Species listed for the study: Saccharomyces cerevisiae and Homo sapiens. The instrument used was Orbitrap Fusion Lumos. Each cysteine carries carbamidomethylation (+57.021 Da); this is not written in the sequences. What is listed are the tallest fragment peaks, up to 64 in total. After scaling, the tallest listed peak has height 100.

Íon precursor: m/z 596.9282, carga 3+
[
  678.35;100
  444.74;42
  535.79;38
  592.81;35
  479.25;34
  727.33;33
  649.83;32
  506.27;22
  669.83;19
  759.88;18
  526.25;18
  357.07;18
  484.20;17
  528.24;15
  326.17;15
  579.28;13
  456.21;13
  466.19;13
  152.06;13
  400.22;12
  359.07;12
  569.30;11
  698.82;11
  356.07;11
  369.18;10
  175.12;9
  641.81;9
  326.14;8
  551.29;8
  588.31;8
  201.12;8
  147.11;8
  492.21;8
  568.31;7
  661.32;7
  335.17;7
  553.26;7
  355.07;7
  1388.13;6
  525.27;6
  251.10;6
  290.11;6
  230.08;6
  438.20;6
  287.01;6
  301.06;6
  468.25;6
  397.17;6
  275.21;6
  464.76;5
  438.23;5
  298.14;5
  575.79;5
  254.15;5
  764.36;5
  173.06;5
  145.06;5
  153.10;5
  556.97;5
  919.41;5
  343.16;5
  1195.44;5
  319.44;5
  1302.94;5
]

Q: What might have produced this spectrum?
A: GDYGNNIS[+79.9663]PERPSFR, 0.99

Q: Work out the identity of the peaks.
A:
m/z 175.12: y1
m/z 506.27: y4
m/z 444.74: y7^2+
m/z 528.24: y8^2+
m/z 698.82: y11^2+
m/z 727.33: y12^2+
m/z 173.06: b2
m/z 479.25: y8-98^2+
m/z 535.79: y9-98^2+
m/z 592.81: y10-98^2+
m/z 649.83: y11-98^2+
m/z 678.35: y12-98^2+
m/z 759.88: y13-98^2+
m/z 145.06: a2

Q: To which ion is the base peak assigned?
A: The identity of the m/z 678.35 peak is y12-98^2+: the last 12 residues (GNNISPERPSFR), charge 2+ after loss of phosphoric acid.

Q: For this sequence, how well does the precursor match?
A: Theoretical m/z 596.9282; mass error 0.0 ppm.

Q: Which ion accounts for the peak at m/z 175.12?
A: Identity of m/z 175.12: y1 - the last residue (R), charge 1+.

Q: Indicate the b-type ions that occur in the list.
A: b2.